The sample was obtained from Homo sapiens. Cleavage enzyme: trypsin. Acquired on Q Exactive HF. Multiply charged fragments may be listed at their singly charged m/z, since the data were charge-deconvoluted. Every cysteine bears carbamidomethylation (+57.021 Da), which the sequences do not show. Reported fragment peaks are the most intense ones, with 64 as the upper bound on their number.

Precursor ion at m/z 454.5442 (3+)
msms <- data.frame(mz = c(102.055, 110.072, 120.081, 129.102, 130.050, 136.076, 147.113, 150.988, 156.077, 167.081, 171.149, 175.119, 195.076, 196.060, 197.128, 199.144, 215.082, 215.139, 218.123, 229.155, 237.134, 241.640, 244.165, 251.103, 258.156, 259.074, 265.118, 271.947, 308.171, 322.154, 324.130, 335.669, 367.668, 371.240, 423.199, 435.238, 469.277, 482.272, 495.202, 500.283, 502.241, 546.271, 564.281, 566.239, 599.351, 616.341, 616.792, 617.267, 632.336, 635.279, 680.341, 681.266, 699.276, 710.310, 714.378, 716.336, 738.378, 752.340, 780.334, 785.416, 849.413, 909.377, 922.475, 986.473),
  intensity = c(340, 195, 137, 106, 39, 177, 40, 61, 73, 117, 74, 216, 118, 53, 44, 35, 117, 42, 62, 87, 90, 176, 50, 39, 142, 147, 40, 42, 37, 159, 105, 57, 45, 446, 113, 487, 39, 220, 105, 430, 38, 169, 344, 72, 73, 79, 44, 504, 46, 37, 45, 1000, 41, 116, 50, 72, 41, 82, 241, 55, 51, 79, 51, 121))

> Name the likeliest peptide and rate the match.
#1 EM[Oxidation]VHADVELM[Oxidation]R - 0.99

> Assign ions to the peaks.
{"a1+": 102.055, "H immonium": 110.072, "y1+": 175.119, "y3++": 218.123, "int VH": 237.134, "y2-CH4SO+": 258.156, "b2-H2O+": 259.074, "int VHA": 308.171, "y2+": 322.154, "int HAD": 324.130, "y3-CH4SO+": 371.240, "int VHAD": 423.199, "y3+": 435.238, "b4-H2O+": 495.202, "y4-CH4SO+": 500.283, "y4-H2O+": 546.271, "y4+": 564.281, "b5-H2O+": 566.239, "y5-CH4SO+": 599.351, "y10++": 616.792, "b6-CH4SO+": 635.279, "b6-H2O+": 681.266, "b6+": 699.276, "y6-CH4SO+": 714.378, "b7-H2O+": 780.334, "y7-CH4SO+": 785.416, "y7+": 849.413, "b8-H2O+": 909.377, "y8-CH4SO+": 922.475, "y8+": 986.473}

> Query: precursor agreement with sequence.
That is an error of -0.6 ppm, since the calculated m/z is 454.5445.